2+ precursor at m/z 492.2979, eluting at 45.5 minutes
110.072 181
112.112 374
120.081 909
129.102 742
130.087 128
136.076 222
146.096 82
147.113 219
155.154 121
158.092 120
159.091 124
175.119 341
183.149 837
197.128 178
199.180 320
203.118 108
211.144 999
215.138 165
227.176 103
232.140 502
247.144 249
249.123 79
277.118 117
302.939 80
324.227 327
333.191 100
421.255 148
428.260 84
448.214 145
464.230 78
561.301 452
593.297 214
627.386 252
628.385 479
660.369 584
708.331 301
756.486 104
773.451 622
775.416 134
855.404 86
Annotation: 175.119: y1, 232.140: y2, 448.214: y4, 561.301: y5, 660.369: y6, 773.451: y7, 211.144: b2, 324.227: b3, 158.092: y1-NH3, 112.112: a1, 183.149: a2, 197.128: int. IT-H2O, 215.138: int. IT
Proposed sequence: (+26)-IALVITDGR
Probability: 85%
Calculated mass: 982.5811 Da
Precursor mass error: +0.1 ppm
Matched intensity: 49%
Backbone bonds with an ion: 6 of 8
From protein: Collagen alpha-1(VI) chain (COL6A1, P12109)
Position in protein: 723-731

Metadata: In terms of species, the sample is from Homo sapiens. Sample details: extract: 3-10 kDa ultrafiltration fraction. Proteins were cut into peptides with trypsin. Fragmentation was carried out by HCD, with Orbitrap Fusion Lumos as the instrument.